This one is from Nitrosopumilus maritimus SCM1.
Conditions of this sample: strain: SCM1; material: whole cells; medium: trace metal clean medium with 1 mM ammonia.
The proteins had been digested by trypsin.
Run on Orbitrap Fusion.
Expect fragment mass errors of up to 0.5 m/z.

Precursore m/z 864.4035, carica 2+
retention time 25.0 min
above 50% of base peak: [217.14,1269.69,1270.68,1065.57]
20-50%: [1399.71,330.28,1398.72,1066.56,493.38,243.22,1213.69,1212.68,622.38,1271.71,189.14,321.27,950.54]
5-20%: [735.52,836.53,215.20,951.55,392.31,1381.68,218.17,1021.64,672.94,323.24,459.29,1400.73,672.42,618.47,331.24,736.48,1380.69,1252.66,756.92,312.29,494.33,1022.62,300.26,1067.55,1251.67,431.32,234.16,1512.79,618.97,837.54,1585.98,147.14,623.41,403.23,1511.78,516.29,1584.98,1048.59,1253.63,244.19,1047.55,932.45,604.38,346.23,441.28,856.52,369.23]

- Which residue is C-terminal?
  Lysine, i.e. K.

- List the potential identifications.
  SEIEGFDNTLETASSK (confident)

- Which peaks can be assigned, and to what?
  217.14 b2+; 1269.69 y12+; 1270.68 y12+ 13C; 1065.57 y10+; 330.28 b3+; 1398.72 y13+; 1066.56 y10+ 13C; 493.38 y5+; 1212.68 y11+; 622.38 y6+; 189.14 a2+; 321.27 y3+; 950.54 y9+; 735.52 y7+; 836.53 y8+; 951.55 y9+ 13C; 392.31 y4+; 1381.68 y13-NH3+; 459.29 b4+; 736.48 y7+ 13C; 1380.69 y13-H2O+; 1252.66 y12-NH3+; 312.29 b3-H2O+; 494.33 y5+ 13C; 1251.67 y12-H2O+; 431.32 a4+; 234.16 y2+; 837.54 y8+ 13C; 147.14 y1+; 623.41 y6+ 13C; 1511.78 y14+; 516.29 b5+; 1048.59 y10-NH3+; 1253.63 y12-NH3+ 13C; 1047.55 y10-H2O+; 932.45 y9-H2O+; 604.38 y6-H2O+; 441.28 b4-H2O+

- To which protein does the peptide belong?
  Uncharacterized protein (Nmar_1546, A9A4Y8), residues 271 to 286.